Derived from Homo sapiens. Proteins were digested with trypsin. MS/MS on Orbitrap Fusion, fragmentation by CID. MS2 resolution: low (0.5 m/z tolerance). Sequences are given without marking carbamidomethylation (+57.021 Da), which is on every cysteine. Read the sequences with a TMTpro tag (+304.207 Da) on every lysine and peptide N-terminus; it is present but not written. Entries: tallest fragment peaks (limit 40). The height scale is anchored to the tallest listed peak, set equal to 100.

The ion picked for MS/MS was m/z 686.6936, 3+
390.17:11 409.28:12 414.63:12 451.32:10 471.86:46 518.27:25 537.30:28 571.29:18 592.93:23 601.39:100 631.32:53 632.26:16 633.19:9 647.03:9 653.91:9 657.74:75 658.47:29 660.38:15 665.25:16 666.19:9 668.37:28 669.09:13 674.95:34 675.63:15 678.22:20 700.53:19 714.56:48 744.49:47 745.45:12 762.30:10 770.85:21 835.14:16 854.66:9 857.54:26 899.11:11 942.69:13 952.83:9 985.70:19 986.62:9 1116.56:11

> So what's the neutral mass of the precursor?
2057.059 Da, i.e. (m/z − 1.00728) × 3.

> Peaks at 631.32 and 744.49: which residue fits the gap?
The spacing of 113.17 matches leucine or isoleucine (L/I), whose residue mass is 113.08.

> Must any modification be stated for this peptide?
No reportable modification.

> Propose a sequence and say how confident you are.
EHEQNMQLLLQQSR
Match confidence: high

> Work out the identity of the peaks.
390.17 [y3 +QSR] | 518.27 [y4 +Q] | 631.32 [y5 +L] | 744.49 [y6 +L] | 857.54 [y7 +L] | 985.70 [y8 +Q] | 1116.56 [y9 +M] | 571.29 [b2 +EH] | 700.53 [b3 +E] | 471.86 [b5++ +QN] | 537.30 [b6++ +M] | 601.39 [b7++ +Q] | 657.74 [b8++ +L] | 714.56 [b9++ +L] | 770.85 [b10++ +L] | 835.14 [b11++ +Q] | 899.11 [b12++ +Q] | 942.69 [b13++ or b5] | 632.26 [y5 isotope] | 745.45 [y6 isotope] | 986.62 [y8 isotope]